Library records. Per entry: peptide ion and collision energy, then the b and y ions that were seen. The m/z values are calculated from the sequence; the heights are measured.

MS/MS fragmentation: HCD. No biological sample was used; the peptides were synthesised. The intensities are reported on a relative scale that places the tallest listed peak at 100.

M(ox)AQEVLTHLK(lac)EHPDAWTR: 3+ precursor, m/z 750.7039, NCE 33
175.119	29	y1
219.080	22	b2
267.145	3	y4 2+
276.167	4	y2
347.138	31	b3
373.185	9	y6 2+
441.714	7	y7 2+
462.246	6	y3
476.181	19	b4
533.283	49	y4
575.249	5	b5
606.294	9	y9 2+
648.310	7	y5
662.836	22	y10 2+
731.365	54	y11 2+
745.363	100	y6
753.375	2	b12 2+
781.889	45	y12 2+
838.431	53	y13 2+
882.422	40	y7
887.965	39	y14 2+
952.487	49	y15 2+
1011.464	34	y8
1016.516	23	y16 2+
1052.035	11	y17 2+
1211.580	51	y9
1239.640	2	b10
1324.664	25	y10
1368.683	3	b11
1461.723	10	y11
1562.771	5	y12

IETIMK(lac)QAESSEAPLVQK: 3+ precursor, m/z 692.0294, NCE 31
147.113	72	y1
243.134	87	b2
244.166	94	y4 2+
275.171	35	y2
292.692	5	y5 2+
328.211	21	y6 2+
344.182	58	b3
374.240	29	y3
394.715	14	b6 2+
457.266	26	b4
458.744	11	b7 2+
487.324	15	y4
494.263	13	b8 2+
544.285	19	y10 2+
558.784	4	b9 2+
584.377	100	y5
588.306	17	b5
655.414	71	y6
784.456	39	y7
788.422	15	b6
871.488	47	y8
900.458	5	b16 2+
916.477	27	y16 2+
916.481	27	b7
958.520	46	y9
964.488	2	b17 2+
987.518	13	b8
1087.563	18	y10
1116.561	6	b9
1158.600	12	y11
1286.659	3	y12
1290.625	3	b11
1700.841	1	b15

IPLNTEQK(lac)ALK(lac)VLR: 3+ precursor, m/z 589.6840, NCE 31
175.119	100	y1
211.144	7	b2
288.203	41	y2
294.197	8	y4 2+
324.228	2	b3
350.739	10	y5 2+
386.258	9	y6 2+
387.271	35	y3
438.271	3	b4
486.316	10	y7 2+
498.772	32	b8 2+
534.290	10	b9 2+
539.319	12	b5
550.345	3	y8 2+
587.388	82	y4
668.361	11	b6
690.890	4	b11 2+
700.472	81	y5
771.509	52	y6
796.420	11	b7
827.480	1	y13 2+
971.625	14	y7
996.536	6	b8
1067.573	9	b9
1099.683	2	y8
1180.657	4	b10

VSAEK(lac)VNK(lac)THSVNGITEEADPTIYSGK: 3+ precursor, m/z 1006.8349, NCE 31
147.113	12	y1
187.108	16	b2
204.134	8	y2
258.145	10	b3
291.166	45	y3
383.211	4	y7 2+
387.187	20	b4
454.230	72	y4
567.314	12	y5
587.304	47	b5
655.809	7	y12 2+
663.338	7	b11 2+
668.361	4	y6
686.372	12	b6
712.873	9	b12 2+
765.414	100	y7
769.894	2	b13 2+
798.405	27	b14 2+
800.415	1	b7
854.947	8	b15 2+
880.441	42	y8
905.471	2	b16 2+
951.478	36	y9
959.463	23	y18 2+
1000.531	5	b8
1009.987	4	y19 2+
1034.513	2	b18 2+
1080.521	40	y10
1110.045	4	y20 2+
1127.545	7	b20 2+
1167.066	22	y21 2+
1209.563	15	y11
1216.601	33	y22 2+
1226.596	1	b22 2+
1238.638	1	b10
1310.611	60	y12
1316.659	10	y23 2+
1364.669	2	b24 2+
1381.180	1	y24 2+
1424.738	4	b12
1436.696	1	b26 2+
1460.215	9	y26 2+
1538.781	4	b13
1594.760	4	y15
1693.828	1	y16
1708.886	4	b15

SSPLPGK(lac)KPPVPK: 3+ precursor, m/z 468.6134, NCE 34
147.113	22	y1
175.071	28	b2
244.166	70	y2
269.173	8	y5 2+
433.279	7	y7 2+
440.287	4	y4
461.790	3	y8 2+
510.316	100	y9 2+
537.340	44	y5
566.858	3	y10 2+
665.434	10	y6
865.551	3	y7
922.572	13	y8
1019.625	31	y9

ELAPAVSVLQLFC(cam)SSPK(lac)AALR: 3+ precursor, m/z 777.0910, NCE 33
175.119	17	y1
243.134	32	b2
288.203	8	y2
314.171	9	b3
315.700	1	y5 2+
359.240	13	y3
364.227	29	y6 2+
407.743	6	y7 2+
411.224	5	b4
430.277	16	y4
482.261	11	b5
581.329	13	b6
630.393	7	y5
668.361	6	b7
727.446	100	y6
767.430	11	b8
814.478	46	y7
880.514	8	b9
901.510	80	y8
1008.572	10	b10
1121.656	5	b11
1268.725	1	b12
1602.820	1	b15